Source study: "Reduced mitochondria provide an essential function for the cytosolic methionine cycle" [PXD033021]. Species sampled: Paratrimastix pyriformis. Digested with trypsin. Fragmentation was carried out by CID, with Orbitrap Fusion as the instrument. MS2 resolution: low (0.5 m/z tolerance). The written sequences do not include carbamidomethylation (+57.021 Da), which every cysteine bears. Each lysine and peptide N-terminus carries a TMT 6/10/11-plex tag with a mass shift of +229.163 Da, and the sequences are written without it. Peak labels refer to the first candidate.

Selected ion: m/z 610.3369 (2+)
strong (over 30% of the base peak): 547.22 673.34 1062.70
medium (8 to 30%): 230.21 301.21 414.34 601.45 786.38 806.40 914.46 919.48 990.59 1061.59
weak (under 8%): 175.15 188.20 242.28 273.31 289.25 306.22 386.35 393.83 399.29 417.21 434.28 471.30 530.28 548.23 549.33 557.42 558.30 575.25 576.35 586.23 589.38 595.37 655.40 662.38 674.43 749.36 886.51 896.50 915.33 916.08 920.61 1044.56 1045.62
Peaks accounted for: 175.15 is y1 +R, 547.22 is y4 +LQM, 662.38 is y5 +D, 749.36 is y6 +S, 806.40 is y7 +G, 919.48 is y8 +L, 301.21 is b1 +A, 414.34 is b2 +L, 471.30 is b3 +G, 558.30 is b4 +S, 673.34 is b5 +D, 786.38 is b6 +L, 914.46 is b7 +Q, 1045.62 is b8 +M, 289.25 is y2-NH3, 655.40 is b5-H2O, 896.50 is b7-H2O, 273.31 is a1, 386.35 is a2, 601.45 is parent-H2O 2+, 548.23 is y4 isotope, 674.43 is b5 isotope, 915.33 is b7 isotope, 920.61 is y8 isotope
Shortlist:
#1 ALGSDLQMR [very strong, 99%]
Modifications: only the fixed ones | Chemical formula: C48[13C]4H91N14[15N]O16S | Monoisotopic mass: 1218.6593 Da | Explained intensity: 79% | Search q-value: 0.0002 | Protein match: Serine hydroxymethyltransferase (PAPYR_1430, M4QUY1) | Organism: Paratrimastix pyriformis